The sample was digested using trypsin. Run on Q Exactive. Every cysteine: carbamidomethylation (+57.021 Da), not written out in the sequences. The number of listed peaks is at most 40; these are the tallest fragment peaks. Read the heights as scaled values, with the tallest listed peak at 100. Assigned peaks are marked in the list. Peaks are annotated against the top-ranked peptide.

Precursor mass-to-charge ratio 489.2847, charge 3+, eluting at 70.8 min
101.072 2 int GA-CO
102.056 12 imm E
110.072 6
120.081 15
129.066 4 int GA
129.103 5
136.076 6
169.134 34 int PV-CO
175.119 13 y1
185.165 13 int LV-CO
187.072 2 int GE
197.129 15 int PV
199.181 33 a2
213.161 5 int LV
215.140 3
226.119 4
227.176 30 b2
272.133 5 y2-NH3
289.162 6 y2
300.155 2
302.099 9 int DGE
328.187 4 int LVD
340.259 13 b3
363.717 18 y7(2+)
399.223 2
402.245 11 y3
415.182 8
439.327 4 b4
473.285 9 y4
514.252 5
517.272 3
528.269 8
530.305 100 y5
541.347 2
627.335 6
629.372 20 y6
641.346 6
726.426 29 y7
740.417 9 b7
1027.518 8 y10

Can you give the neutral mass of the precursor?
1464.832 Da, from (m/z − 1.00728) × 3.

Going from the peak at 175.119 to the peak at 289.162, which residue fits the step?
The difference is 114.043, which corresponds to asparagine (N), residue mass 114.043.

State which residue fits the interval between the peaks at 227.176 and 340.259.
They sit 113.083 apart, and that matches leucine or isoleucine (L/I) (residue mass 113.084).

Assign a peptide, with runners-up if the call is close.
IILVDGEPVGAINR [very strong, 99%]